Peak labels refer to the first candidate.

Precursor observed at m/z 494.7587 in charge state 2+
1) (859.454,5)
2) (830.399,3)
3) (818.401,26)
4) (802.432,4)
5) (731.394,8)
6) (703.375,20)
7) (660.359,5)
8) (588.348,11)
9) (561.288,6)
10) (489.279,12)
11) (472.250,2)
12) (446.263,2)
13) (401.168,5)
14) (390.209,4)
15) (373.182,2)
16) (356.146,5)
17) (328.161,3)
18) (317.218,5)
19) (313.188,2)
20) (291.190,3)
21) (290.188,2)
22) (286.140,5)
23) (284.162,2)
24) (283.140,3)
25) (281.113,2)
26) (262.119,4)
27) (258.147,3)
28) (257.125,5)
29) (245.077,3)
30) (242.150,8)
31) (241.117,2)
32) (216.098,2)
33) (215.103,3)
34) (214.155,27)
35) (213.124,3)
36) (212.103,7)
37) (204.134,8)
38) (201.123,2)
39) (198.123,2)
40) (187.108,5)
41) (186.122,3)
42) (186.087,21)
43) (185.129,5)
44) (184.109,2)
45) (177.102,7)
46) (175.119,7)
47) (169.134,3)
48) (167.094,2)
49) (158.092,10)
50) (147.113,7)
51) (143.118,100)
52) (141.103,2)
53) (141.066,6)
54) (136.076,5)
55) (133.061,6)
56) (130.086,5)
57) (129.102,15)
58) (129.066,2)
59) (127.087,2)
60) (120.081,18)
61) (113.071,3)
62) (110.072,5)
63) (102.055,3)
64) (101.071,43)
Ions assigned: y1 175.119, y3 390.209, y4 489.279, y5 588.348, y6 703.375, y7 818.401, b2 286.140, b3 401.168, y1-NH3 158.092, y3-NH3 373.182, y4-NH3 472.250, a1 143.118, a2 258.147, DV-CO internal 187.108, DV internal 215.103, NT internal 216.098, VVN internal 313.188
Shortlist:
1) (+57.02)-IDDVVNTR (very likely)
PTMs: carbamidomethylation on the N-terminus | Calculated mass: 987.4985 Da | Precursor error: +4.4 ppm | Matched intensity: 43% | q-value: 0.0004 | Protein match: T-complex protein 1 subunit delta (CCT4, P50991) | Observed mass: 987.503 Da | Stretches of unproven order: N6-T7

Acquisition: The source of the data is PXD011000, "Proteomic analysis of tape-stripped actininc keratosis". Source organism: Homo sapiens. Experimental condition: material: skin stratum corneum (tape strip); clinical group: actinic keratosis lesion. Peptides were produced with trypsin as the protease. Mass spectrometer Q Exactive, fragmentation HCD.